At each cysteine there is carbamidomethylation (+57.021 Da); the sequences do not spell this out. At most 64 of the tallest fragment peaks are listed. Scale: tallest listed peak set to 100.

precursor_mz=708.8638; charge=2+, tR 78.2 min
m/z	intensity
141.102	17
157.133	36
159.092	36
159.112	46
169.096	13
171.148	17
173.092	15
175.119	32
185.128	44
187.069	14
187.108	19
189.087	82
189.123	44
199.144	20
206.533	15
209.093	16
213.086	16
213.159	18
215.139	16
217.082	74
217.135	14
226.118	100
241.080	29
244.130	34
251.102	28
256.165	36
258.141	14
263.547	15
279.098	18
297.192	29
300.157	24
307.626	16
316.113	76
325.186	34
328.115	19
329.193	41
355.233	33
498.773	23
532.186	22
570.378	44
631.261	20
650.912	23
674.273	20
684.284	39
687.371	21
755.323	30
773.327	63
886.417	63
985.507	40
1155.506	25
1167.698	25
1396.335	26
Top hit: SEEEGVAALVVGSVA
Match confidence: high, 90%
Mods: none; Precursor error: -0.9 ppm; Share of listed intensity explained: 46%; Bonds covered: 6 of 14; From protein: Coatomer subunit gamma (MMYC01_200801, A0A175WG01); Measured neutral mass: 1415.713 Da; Residues whose order the peaks leave open: S1-E2, E3-G5, V10-S13, V14-A15
What each peak is: 189.123 = y2; 217.082 = b2; 532.186 = b5; 631.261 = b6; 773.327 = b8; 886.417 = b9; 258.141 = y3-H2O; 328.115 = b3-H2O; 684.284 = b7-H2O; 755.323 = b8-H2O; 189.087 = a2; 226.118 = VGS-H2O internal; 244.130 = VGS internal; 256.165 = AAL internal; 316.113 = EEG internal; 355.233 = VAAL internal

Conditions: The sample was taken from Madurella mycetomatis. Sample conditions: strain: MM55; material: mycelia; treatment: iron limitation; time: 7 days; medium: iron-deplete yeast nitrogen base with glucose and glutamine, pH 6.5; extract: SDS lysate, FASP tryptic digest. The protease here was trypsin. Which instrument and fragmentation? Q Exactive and HCD.